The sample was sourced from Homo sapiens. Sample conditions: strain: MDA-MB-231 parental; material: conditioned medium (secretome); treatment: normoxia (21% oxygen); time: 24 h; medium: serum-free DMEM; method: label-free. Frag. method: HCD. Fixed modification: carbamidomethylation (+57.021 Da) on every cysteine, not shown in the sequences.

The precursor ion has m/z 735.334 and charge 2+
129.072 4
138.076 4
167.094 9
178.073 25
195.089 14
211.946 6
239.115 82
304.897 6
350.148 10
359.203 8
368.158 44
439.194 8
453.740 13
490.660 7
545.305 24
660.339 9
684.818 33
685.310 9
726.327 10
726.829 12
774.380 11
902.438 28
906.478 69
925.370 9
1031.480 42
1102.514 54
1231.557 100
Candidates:
#1 THEAEQNDSVSPR [99%]
Chemical formula: C58H92N20O25
Calculated monoisotopic mass: 1468.6542 Da
Intensity explained: 75%
Protein's organism: Homo sapiens
Measured neutral mass: 1468.653 Da
Fragment assignments: 239.12 is b(2) | 350.15 is b(3)-H2O | 359.20 is y(3) | 368.16 is b(3) | 439.19 is b(4) | 545.31 is y(5) | 660.34 is y(6) | 684.82 is y(12)(2+) | 726.33 is precursor-H2O(2+) | 726.83 is precursor-NH3(2+) | 774.38 is y(7) | 902.44 is y(8) | 925.37 is b(8) | 1031.48 is y(9) | 1102.51 is y(10) | 1231.56 is y(11)